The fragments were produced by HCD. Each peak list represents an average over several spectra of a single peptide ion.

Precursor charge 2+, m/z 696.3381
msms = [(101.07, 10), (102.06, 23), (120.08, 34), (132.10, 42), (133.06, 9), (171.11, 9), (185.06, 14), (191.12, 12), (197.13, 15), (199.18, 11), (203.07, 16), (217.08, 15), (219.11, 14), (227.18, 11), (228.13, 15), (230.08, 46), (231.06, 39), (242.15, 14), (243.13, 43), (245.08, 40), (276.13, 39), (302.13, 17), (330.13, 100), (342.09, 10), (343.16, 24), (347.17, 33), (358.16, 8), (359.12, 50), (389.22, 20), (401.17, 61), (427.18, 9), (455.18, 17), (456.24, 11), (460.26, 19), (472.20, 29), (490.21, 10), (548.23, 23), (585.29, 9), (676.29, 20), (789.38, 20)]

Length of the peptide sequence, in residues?
Number of residues: 12.

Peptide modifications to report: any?
Nope.

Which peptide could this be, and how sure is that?
1) DDVAFQIINDEL: 99%

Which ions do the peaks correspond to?
132.10 y1, 490.21 y4, 231.06 b2, 330.13 b3, 401.17 b4, 548.23 b5, 676.29 b6, 789.38 b7, 243.13 y2-H2O, 358.16 y3-H2O, 472.20 y4-H2O, 585.29 y5-H2O, 203.07 a2, 302.13 a3, 171.11 int. VA, 191.12 int. AF-CO, 199.18 int. II-CO, 217.08 int. DE-CO, 219.11 int. AF, 227.18 int. II, 228.13 int. IN, 230.08 int. ND, 242.15 int. QI, 245.08 int. DE, 276.13 int. FQ, 343.16 int. IND, 347.17 int. AFQ, 359.12 int. NDE, 389.22 int. FQI, 456.24 int. IIND, 460.26 int. AFQI, 101.07 Imm-Q, 102.06 Imm-E, 120.08 Imm-F